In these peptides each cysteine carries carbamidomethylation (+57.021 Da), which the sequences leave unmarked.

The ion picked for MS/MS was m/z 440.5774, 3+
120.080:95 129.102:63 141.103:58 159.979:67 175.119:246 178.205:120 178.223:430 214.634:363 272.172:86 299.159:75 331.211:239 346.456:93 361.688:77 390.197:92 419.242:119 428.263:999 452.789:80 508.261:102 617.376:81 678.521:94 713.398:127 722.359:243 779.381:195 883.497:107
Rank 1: K(gg)GHAVGDIPGVR, probability 99%
Modifications: a diglycine remnant of ubiquitin on K1
Formula: C56H94N20O17
Monoisotopic mass: 1318.7106 Da
Error: -0.2 ppm
Matched intensity: 60%
Protein: Small ribosomal subunit protein uS12 (RPS23, P62266)
Location: 108-119
Measured neutral mass: 1318.710 Da
Order not shown by the fragments: K1-H3, G6-D7, G10-V11
Interpreted peaks: 175.119 (y1), 214.634 (y4²⁺), 272.172 (a2), 331.211 (y3), 390.197 (b7²⁺), 428.263 (y4), 508.261 (b4), 713.398 (y7), 779.381 (b7), 883.497 (y9)

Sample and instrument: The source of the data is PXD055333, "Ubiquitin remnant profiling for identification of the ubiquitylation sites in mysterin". The specimen is from Homo sapiens. Recorded for this sample: strain: HEK293T; material: cells; genotype: mysterin RING finger and RZ finger mutant (H4014N/H4509A) overexpression; extract: K-ε-GG ubiquitin remnant peptide enrichment. enzyme=trypsin. Measured on Orbitrap Fusion Lumos (HCD).